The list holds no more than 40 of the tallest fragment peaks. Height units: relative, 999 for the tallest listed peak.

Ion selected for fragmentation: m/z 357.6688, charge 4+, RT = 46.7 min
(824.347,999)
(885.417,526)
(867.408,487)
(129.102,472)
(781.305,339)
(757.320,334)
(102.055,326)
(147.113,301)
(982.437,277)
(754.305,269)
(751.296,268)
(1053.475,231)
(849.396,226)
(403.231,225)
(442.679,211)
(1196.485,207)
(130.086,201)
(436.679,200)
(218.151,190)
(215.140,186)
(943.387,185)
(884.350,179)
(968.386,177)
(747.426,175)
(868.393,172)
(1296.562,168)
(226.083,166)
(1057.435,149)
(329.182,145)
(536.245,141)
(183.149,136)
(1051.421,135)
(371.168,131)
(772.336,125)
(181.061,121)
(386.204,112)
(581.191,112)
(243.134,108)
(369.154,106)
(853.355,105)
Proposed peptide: LENADISMLGQAK and a calcium ion in place of two protons (+37.947 Da), position not fixed by the fragments [0.90]
What each peak is: 147.113: y1; 218.151: y2; 403.231: y4; 536.245: y10++; 243.134: b2; 581.191: b5; 781.305: b7; 129.102: y1-H2O; 130.086: y1-NH3; 386.204: y4-NH3; 982.437: y9-H2O; 1053.475: y10-H2O; 1296.562: y12-H2O; 215.140: a2; 329.182: a3; 102.055: Imm-E

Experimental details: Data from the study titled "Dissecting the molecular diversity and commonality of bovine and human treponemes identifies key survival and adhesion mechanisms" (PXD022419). Digestion: trypsin. Measurements were performed with Q Exactive as the instrument.